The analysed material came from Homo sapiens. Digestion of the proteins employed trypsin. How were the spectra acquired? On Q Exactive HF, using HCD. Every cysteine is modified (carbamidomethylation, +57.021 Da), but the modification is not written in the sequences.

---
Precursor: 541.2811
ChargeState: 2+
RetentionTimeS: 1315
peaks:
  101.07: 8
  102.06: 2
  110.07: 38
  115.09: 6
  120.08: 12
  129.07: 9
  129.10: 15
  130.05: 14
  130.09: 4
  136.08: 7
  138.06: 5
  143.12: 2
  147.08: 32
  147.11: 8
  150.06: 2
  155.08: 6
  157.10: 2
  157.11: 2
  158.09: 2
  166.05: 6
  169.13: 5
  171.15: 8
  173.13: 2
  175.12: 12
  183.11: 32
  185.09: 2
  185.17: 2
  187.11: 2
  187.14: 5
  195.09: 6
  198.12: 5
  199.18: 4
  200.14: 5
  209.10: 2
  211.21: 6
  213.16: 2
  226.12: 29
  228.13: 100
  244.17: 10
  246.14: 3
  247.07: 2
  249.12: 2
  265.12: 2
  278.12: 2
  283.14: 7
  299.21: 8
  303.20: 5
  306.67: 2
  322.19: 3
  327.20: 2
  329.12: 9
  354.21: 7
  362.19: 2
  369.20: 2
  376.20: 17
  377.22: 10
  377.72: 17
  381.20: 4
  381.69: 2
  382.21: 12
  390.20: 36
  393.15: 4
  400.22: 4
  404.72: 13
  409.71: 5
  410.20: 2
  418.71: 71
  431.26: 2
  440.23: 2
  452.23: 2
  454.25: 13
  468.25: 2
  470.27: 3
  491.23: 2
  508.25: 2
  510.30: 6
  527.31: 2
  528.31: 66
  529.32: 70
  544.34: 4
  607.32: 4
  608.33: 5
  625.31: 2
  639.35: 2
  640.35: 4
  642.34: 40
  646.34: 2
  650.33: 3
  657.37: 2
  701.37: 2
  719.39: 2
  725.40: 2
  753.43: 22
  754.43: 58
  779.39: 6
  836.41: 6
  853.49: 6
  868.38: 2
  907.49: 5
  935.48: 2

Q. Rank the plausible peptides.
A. RLWADHGVQ (strong)

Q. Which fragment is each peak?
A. 147.08 -> y1, 246.14 -> y2, 440.23 -> y4, 527.31 -> b4, 642.34 -> b5, 779.39 -> b6, 390.20 -> b6(2+), 836.41 -> b7, 418.71 -> b7(2+), 935.48 -> b8, 468.25 -> b8(2+), 129.07 -> y1-H2O, 130.05 -> y1-NH3, 228.13 -> y2-H2O, 625.31 -> b5-NH3, 381.20 -> b6-H2O(2+), 381.69 -> b6-NH3(2+), 409.71 -> b7-H2O(2+), 410.20 -> b7-NH3(2+), 907.49 -> a8, 101.07 -> imm Q, 110.07 -> imm H